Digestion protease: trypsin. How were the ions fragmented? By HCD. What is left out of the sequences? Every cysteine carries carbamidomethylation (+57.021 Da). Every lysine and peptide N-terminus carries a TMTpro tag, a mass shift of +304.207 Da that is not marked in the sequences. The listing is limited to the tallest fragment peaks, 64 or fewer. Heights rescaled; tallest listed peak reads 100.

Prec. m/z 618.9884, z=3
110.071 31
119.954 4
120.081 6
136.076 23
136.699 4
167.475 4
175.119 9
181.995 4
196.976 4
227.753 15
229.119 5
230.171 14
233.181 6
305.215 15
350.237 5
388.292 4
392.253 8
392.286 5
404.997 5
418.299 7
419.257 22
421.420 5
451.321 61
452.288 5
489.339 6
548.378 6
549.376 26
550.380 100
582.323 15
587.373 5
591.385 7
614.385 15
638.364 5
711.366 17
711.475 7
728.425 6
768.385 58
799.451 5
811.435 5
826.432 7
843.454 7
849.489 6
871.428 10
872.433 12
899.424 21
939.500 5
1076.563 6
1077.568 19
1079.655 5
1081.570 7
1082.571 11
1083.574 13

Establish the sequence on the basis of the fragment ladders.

For the precursor at m/z 618.9884 in charge state 3+, the neutral mass is 1853.943 Da.

Here is the y series, read from the C-terminus and starting from water plus a proton (19.018):
y1 451.321: +432.303 = K(+304.21)
y2 614.385: +163.064 = Y
y3 728.425: +114.040 = N
y4 843.454: +115.029 = D
End of the y ladder to MH+: 1011.50 = an unread stretch

The b ions, taken from the N-terminus, build up from a proton (1.007):
b1 419.257: +418.250 = N with the terminal +304.21
b2 582.323: +163.066 = Y
b3 711.366: +129.043 = E
b4 768.385: +57.019 = G
b5 899.424: +131.039 = M

From b 899.424, y 843.454 and the neutral mass: 113.08 = L/I

Peptide match NYEGMIDNYK; calc. mass 1853.948 Da. Caveat: nothing in these steps tells L from I.

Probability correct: 0.99
Peak annotations:
| m/z | ion |
|---|---|
| 451.32 | y1+ |
| 768.39 | b4+ |
| 136.08 | Y immonium |
| 419.26 | b1+ |
| 899.42 | b5+ |
| 711.37 | b3+ |
| 614.39 | y2+ |
| 305.22 | tag ion |
| 582.32 | b2+ |
| 871.43 | a5+ |
| 843.45 | y4+ |
| 826.43 | y4-NH3+ |
| 728.43 | y3+ |
| 939.50 | y5-NH3+ |